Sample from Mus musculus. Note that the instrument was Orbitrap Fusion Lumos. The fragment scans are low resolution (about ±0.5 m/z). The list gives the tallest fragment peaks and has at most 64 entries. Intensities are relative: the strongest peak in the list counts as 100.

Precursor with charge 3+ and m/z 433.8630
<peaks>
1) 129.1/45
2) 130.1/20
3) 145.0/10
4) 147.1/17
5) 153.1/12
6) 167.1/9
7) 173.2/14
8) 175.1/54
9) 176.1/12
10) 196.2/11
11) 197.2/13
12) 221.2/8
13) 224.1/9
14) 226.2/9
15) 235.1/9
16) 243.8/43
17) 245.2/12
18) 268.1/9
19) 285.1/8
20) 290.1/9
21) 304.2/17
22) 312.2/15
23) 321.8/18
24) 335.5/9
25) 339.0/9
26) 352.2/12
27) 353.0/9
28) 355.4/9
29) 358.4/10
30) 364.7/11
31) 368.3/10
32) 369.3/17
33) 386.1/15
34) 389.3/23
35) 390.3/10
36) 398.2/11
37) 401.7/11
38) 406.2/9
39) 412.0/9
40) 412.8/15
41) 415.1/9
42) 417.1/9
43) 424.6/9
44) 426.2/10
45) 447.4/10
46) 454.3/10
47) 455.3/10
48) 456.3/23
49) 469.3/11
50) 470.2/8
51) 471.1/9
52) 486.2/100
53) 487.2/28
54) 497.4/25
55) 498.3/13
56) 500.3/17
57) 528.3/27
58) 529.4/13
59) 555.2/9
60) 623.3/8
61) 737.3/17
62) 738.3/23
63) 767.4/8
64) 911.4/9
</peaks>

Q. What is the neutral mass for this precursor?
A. It comes to 1298.567 Da, via (m/z − 1.00728) × 3.

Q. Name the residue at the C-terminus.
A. R, that is, arginine.

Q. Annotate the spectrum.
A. y1 +R = 175.1 | y2 +D = 290.1 | y3 +V = 389.3 | y4 +P = 486.2 | y4^2 = 243.8 | y5 +H = 623.3 | y7 +GG = 737.3 | y7^2 = 369.3 | y8^2 +S = 412.8 | b2 +GS = 145.0 | b8^2 = 339.0 | y4-NH3 = 469.3 | b3-H2O = 224.1 | b10-H2O^2 or y9-H2O^2 = 447.4 | y9^2 or b10^2 = 456.3 | y9 or b10 = 911.4 | y4 isotope = 487.2

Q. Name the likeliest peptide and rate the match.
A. GSPM[Oxidation]SSGGHPVDR 99%

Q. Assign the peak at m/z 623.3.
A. You are looking at y5 at m/z 623.3, which corresponds to the last 5 residues (HPVDR), charge 1+.